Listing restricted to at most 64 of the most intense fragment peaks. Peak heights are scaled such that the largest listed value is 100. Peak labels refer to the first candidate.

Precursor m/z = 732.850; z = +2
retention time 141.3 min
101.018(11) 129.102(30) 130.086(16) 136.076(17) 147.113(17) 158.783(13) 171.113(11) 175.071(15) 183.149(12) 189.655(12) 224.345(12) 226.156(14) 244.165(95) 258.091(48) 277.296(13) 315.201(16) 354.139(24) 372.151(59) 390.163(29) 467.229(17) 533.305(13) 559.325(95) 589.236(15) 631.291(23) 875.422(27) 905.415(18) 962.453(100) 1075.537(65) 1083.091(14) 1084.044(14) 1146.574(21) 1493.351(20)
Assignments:
- 147.113: y1
- 244.165: y2
- 315.201: y3
- 559.325: y5
- 875.422: y8
- 962.453: y9
- 1075.537: y10
- 1146.574: y11
- 175.071: b2
- 390.163: b5
- 129.102: y1-H2O
- 130.086: y1-NH3
- 226.156: y2-H2O
- 372.151: b5-H2O
Best match: SSGSALSSNDPFAPK
Match probability: 0.99
Other possibilities: nothing close
Molecular formula: C62H97N17O24
Monoisotopic mass: 1463.6892 Da
From protein: Epidermal growth factor receptor substrate 15-like 1 (TRIADDRAFT_58856, B3S3V2)
Precursor neutral mass: 1463.685 Da

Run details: Source species: Trichoplax sp. H2. Sample details: material: whole animals. Protein digestion was performed with trypsin. Data were collected with HCD fragmentation on Q Exactive.